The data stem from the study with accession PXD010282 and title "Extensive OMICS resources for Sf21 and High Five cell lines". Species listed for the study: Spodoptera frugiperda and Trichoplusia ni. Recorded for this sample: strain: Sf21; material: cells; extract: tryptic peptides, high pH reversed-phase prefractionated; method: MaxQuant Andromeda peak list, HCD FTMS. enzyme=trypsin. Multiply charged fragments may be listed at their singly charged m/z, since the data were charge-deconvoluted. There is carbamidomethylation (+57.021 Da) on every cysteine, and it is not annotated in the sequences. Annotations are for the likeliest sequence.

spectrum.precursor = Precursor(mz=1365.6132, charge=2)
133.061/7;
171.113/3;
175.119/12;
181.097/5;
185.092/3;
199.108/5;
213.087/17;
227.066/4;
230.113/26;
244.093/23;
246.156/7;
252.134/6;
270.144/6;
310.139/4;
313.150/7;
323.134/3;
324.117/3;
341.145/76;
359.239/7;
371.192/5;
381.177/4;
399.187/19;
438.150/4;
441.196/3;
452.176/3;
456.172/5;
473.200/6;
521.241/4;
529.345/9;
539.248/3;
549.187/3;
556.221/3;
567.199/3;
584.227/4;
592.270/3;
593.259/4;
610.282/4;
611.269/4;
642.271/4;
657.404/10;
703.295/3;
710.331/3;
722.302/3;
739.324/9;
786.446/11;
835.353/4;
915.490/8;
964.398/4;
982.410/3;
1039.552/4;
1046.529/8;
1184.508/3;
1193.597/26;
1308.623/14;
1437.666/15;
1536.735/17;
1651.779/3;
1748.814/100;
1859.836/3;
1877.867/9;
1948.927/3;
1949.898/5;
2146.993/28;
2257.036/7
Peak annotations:
  1748.814 y15
  341.145 b3
  2146.993 y19
  1193.597 y10
  244.093 b2
  399.187 int. PTAE
  1536.735 y13
  213.087 int. PD
  1437.666 y12
  1308.623 y11
  175.119 y1
  786.446 y7
  657.404 y6
  1877.867 y16
  529.345 y5
  915.490 y8
  1046.529 y9
  359.239 y3
  246.156 y2
  2257.036 y20-H2O
  313.150 a3
  252.134 int. PTA-H2O
  270.144 int. PTA
  181.097 int. PT-H2O
  199.108 int. PT
  456.172 b4
  611.269 int. PTAEPD
  584.227 b5
  227.066 b2-NH3
  835.353 b8-H2O
  964.398 b9-H2O
  610.282 int. PDQPTA
  323.134 b3-H2O
  710.331 y12-H2O^2
  324.117 b3-NH3
  171.113 int. GL
  441.196 int. EPDV
  185.092 int. PD-CO
  703.295 int. PDVEDF
  539.248 int. PDQPT
  982.410 b9
  556.221 int. PDVED
  567.199 b5-NH3
  1859.836 y16-H2O
Sequence: DQPDQPTAEPDVEDFMEEQGLLAR
Confidence in the match: confident
Modifications: none; Molecular formula: C115H176N30O45S; Calculated monoisotopic mass: 2729.2127 Da; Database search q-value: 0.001